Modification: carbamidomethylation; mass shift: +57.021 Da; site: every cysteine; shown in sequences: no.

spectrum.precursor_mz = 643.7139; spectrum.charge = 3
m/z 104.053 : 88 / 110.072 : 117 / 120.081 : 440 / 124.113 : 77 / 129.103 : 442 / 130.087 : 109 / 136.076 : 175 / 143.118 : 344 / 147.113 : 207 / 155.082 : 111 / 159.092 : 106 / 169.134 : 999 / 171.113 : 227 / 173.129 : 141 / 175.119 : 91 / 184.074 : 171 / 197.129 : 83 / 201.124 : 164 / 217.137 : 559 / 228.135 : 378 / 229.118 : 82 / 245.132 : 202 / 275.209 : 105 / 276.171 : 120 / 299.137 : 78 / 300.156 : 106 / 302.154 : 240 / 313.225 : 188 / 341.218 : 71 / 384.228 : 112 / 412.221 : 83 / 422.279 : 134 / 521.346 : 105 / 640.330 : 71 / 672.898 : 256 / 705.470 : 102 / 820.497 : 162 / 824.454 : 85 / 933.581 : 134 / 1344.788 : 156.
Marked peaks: 147.113 is y1 +K, 275.209 is y2 +K, 422.279 is y3 +F, 521.346 is y4 +V, 705.470 is y6 +AI, 820.497 is y7 +D, 933.581 is y8 +L, 1344.788 is y13, 672.898 is y13++, 245.132 is b2 +LM, 302.154 is b3 +G, 129.103 is y1-H2O, 130.087 is y1-NH3, 217.137 is a2, 228.135 is internal-GLG, 299.137 is internal-PGSG, 300.156 is internal-LDA, 341.218 is internal-GLGL, 412.221 is internal-PGSGL, 104.053 is imm. M, 120.081 is imm. F
Potential peptides:
1. LMGLGLPGSGLLDAIVFKK (secure, 99%)
Formula: C90H153N21O23S | Theoretical neutral mass: 1928.1169 Da | Share of listed intensity explained: 55% | Cleavages seen: 10 of 18 | Observed mass: 1928.120 Da

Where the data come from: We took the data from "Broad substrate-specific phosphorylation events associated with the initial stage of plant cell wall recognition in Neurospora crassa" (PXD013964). Taxonomy: Neurospora crassa. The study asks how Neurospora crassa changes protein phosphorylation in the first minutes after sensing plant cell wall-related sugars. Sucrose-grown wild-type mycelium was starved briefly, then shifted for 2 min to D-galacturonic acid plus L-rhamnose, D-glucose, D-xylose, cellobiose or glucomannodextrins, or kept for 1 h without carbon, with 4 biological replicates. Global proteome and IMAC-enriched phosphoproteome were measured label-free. Sample details: strain: FGSC 2489; genotype: wild type; medium: Vogel's salts, pre-grown on 2% sucrose; treatment: cellobiose; dose: 0.5%; time: 2 minute. Cleaved with trypsin. For these measurements the instrument was Q Exactive.